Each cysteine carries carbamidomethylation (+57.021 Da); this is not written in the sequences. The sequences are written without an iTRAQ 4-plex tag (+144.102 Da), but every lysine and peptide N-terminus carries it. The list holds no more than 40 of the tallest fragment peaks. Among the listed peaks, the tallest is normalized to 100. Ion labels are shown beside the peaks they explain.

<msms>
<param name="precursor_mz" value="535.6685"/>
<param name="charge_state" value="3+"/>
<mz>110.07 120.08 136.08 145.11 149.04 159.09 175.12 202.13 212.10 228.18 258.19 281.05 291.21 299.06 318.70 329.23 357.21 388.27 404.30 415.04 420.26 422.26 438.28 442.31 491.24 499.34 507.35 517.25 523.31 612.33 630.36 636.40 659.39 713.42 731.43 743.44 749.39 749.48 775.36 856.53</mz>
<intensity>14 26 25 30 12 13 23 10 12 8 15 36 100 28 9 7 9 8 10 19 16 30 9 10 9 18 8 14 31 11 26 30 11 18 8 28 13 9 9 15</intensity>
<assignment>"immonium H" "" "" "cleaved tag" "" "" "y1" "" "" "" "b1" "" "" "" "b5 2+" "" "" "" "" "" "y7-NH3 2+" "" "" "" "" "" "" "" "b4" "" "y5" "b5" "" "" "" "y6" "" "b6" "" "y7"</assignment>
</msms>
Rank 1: IHGALLILNELVR
How sure: 0.99
Modified residues: only the fixed ones
Monoisotopic mass: 1603.9895 Da
Mass error: -3.7 ppm
Intensity explained: 33%
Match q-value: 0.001
From protein: Serine/threonine-protein kinase mTOR (Mtor, Q9JLN9)
Location: 261-273
Species: Mus musculus
Precursor neutral mass: 1603.984 Da
Order taken from the database: H2-A4, N9-V12

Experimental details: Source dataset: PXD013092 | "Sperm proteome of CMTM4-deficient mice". organism=Mus musculus. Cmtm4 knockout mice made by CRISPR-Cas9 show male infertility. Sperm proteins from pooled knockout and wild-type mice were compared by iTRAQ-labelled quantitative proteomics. Sample details: material: sperm; itraq mix: Cmtm4 knockout and wild type. Protein cleavage by trypsin. These spectra were measured on Q Exactive.